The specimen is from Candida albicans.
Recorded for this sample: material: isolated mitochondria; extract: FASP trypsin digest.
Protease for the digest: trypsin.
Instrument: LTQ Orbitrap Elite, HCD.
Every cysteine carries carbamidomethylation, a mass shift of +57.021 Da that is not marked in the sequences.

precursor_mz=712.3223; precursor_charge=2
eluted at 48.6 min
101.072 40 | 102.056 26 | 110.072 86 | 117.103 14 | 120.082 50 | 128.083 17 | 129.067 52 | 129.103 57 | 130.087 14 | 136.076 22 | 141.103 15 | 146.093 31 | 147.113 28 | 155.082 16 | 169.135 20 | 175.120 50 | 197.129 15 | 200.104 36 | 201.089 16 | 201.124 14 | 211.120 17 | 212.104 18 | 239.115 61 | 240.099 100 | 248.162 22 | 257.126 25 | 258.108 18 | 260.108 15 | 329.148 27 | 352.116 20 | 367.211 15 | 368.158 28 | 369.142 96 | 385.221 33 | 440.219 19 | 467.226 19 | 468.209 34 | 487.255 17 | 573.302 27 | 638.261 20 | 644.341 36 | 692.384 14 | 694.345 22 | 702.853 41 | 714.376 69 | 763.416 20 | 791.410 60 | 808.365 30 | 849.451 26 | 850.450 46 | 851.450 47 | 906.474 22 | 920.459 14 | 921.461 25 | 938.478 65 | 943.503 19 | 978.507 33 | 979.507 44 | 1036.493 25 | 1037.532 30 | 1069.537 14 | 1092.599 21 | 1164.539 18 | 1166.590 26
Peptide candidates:
1) VCQDLGISSCER	good
Modifications: only the fixed ones
Elemental formula: C55H94N18O22S2
Mass error: +4.8 ppm
Backbone bonds with an ion: 5 of 11
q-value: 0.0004
Taxon: Candida albicans
Neutral mass: 1422.630 Da
Fragment ions: y1 +R (175.12) | y5 (638.26) | y7 +GI (808.37) | y8 +L (921.46) | y10 +QD (1164.54) | b2 +VC (260.11) | immonium Q (101.07) | immonium E (102.06)